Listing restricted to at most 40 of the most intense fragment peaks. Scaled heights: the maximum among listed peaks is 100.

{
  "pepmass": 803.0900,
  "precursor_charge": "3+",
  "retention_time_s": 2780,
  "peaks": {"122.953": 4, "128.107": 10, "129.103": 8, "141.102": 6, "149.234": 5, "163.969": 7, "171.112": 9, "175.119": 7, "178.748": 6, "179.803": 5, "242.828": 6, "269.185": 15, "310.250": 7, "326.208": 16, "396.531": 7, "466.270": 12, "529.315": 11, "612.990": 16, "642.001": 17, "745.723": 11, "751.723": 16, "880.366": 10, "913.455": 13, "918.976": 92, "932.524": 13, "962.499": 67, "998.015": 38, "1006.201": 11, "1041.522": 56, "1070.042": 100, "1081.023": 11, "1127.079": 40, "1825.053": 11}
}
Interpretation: (+42.01)-ILGSASPEEEQEKPILDRPTR
P(correct): 90%
Calculated mass: 2406.2391 Da; Error: +3.8 ppm; Backbone bonds with an ion: 7 of 20; Protein match: SUZ RNA-binding domain-containing (SZRD1, Q7Z422); Protein positions: 102-122; Order not shown by the fragments: I1-L2, P7-D17, R18-T20
Peak assignments:
mz,ion
128.11,a1
171.11,int(LG)
175.12,y1
269.19,b2
326.21,b3
466.27,b5-H2O
529.32,y4
918.98,y15^2
962.50,y16^2
998.02,y17^2
1041.52,y18^2
1070.04,y19^2

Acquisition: Species of origin: Homo sapiens. Peptides were produced with trypsin as the protease. How were the ions fragmented? By HCD.